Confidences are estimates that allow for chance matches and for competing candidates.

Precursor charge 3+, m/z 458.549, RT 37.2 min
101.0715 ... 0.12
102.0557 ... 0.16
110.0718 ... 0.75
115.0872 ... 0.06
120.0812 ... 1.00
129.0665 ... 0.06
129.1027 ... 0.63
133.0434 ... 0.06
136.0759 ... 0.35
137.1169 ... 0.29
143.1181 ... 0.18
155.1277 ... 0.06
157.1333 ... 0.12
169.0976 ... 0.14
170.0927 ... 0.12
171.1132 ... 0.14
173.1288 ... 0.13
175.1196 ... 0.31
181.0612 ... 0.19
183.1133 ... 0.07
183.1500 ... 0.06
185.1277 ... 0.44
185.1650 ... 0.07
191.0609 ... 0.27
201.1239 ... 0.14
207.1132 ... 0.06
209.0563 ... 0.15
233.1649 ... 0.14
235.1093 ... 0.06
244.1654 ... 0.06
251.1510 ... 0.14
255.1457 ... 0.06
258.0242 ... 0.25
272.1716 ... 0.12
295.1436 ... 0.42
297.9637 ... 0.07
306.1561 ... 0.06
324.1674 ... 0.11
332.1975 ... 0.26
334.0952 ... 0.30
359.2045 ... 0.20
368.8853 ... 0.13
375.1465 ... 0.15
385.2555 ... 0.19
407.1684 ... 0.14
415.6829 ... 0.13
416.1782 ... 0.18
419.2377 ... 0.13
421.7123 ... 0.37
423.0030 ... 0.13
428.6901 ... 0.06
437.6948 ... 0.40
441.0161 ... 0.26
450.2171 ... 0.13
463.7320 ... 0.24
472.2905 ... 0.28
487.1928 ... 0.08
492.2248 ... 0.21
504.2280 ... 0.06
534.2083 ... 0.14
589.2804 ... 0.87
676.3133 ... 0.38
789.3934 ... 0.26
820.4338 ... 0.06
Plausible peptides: {"NM(+15.99)SVHLSPC(+57.02)FR(+10.01)": "99%"}
Modifications: oxidation on M2, carbamidomethylation on C9 and a heavy SILAC label on R11
Elemental formula: C51[13C]6H90N14[15N]4O17S2
Monoisotopic mass: 1372.6255 Da
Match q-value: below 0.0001
Neutral mass: 1372.625 Da
Order taken from the database: N1-V4
Marked peaks: 120.0812 = imm(F), 589.2804 = y4, 110.0718 = imm(H), 185.1277 = y1, 295.1436 = y4^2+, 676.3133 = y5, 789.3934 = y6, 332.1975 = y2, 463.7320 = y7^2+, 492.2248 = y3, 324.1674 = int SVH, 306.1561 = int SVH-H2O, 133.0434 = imm(C(cam))

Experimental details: Experimental condition: organism: Homo sapiens; hepatitis C virus; strain: Huh7.5; material: cell lysate streptavidin pull-down; extract: biotinylated proteins, streptavidin enrichment, in-gel trypsin digest. The protease here was trypsin. Acquisition: HCD on Q Exactive.